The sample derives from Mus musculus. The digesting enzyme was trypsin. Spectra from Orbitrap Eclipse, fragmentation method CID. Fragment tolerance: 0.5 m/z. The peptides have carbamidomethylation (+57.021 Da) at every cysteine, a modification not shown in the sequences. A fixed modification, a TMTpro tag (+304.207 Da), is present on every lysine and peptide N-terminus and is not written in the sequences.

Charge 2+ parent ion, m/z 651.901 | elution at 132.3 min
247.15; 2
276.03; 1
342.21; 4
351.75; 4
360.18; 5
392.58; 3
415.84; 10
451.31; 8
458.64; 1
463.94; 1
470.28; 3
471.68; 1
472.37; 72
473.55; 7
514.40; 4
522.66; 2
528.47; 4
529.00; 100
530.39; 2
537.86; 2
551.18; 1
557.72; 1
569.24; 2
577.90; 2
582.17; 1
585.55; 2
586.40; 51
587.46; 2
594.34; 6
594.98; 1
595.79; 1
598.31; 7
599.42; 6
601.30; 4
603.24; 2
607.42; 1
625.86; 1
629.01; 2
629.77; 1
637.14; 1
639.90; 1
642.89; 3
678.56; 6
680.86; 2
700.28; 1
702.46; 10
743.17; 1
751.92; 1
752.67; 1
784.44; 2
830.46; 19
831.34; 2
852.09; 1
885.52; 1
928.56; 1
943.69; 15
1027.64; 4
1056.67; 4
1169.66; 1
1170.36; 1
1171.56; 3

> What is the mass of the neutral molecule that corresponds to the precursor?
In daltons, 1301.787, from (m/z − 1.00728) × 2.

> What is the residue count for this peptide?
Number of residues: 9.

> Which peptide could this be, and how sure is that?
LANVQLLDI (confidence 0.99)

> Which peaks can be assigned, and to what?
342.21: y3-H2O, 360.18: y3, 586.40: b3-NH3, 587.46: b3-NH3 isotope, 601.30: y5, 603.24: b3, 642.89: prec-H2O++, 702.46: b4, 830.46: b5, 831.34: b5 isotope, 943.69: b6, 1056.67: b7, 1171.56: b8

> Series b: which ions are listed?
b3, b4, b5, b6, b7 and b8.

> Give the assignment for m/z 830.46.
The peak at m/z 830.46 is assigned to b5, which represents the first 5 residues (LANVQ), charge 1+.

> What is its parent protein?
Platelet-activating factor acetylhydrolase IB subunit alpha2 (Pafah1b2, Q61206), residues 167 to 175.